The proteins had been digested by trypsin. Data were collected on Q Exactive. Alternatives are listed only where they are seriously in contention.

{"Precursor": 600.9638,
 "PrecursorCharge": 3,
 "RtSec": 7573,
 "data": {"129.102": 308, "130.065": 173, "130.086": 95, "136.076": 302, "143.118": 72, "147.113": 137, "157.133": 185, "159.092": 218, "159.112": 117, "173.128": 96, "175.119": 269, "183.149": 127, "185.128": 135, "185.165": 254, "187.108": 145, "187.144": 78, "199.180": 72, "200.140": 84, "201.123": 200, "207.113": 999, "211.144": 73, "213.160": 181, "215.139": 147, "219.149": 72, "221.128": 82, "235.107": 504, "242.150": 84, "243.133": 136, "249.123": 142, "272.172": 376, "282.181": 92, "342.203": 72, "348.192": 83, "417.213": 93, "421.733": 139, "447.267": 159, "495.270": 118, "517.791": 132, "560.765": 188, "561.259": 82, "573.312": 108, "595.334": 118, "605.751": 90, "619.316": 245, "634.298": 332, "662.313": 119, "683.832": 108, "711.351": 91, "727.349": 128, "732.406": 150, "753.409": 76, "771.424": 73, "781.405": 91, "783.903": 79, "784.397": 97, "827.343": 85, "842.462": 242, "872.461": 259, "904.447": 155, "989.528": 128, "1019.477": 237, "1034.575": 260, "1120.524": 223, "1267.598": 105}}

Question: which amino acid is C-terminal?
It is arginine (R).

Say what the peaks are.
y1 +R 175.12
y4 +SGK 447.27
y6 +GD 619.32
y7 +L 732.41
y9 +GD 904.45
y10 +D 1019.48
y11 +T 1120.52
y11 2+ 560.77
y12 +F 1267.60
y12 2+ 634.30
y13 2+ +V 683.83
y14 2+ +S 727.35
b2 +SF 235.11
b3 +L 348.19
b4-H2O 417.21
a2 207.11

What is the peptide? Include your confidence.
SFLSVFTDGDLGDSGKR, probability 99%

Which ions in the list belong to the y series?
y1, y4, y6, y7, y9, y10, y11, y12, y13 and y14.

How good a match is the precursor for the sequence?
From the calculated m/z, 600.9636, an error of +0.3 ppm follows.

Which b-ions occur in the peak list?
b2 and b3.